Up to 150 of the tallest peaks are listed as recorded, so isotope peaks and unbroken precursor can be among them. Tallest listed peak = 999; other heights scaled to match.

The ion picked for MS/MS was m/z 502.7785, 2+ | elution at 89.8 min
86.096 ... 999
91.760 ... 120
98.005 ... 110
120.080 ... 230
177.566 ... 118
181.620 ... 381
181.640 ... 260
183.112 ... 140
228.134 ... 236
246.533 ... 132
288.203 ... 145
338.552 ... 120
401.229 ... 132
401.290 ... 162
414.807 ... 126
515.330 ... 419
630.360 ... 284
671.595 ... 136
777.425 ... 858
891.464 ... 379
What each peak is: 288.203 is y2, 401.290 is y3, 515.330 is y4, 630.360 is y5, 777.425 is y6, 891.464 is y7, 228.134 is b2, 86.096 is immonium L/I, 120.080 is immonium F
Assignment: LNFDNLLR, probability 0.99
Calculated monoisotopic mass: 1003.5451 Da | Error: -2.6 ppm | Matched intensity: 68%

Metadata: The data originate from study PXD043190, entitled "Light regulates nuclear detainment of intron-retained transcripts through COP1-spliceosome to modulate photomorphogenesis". Taxon: Arabidopsis thaliana. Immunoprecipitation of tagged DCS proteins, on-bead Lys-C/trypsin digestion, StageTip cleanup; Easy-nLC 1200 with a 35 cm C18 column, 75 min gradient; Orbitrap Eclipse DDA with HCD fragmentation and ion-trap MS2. Recorded for this sample: genotype: DCS1 overexpression (YFP tag); treatment: immunoprecipitation bait DCS1 (YFP tag). The peptides come from proteins digested with trypsin. Tandem mass spectra were obtained by HCD.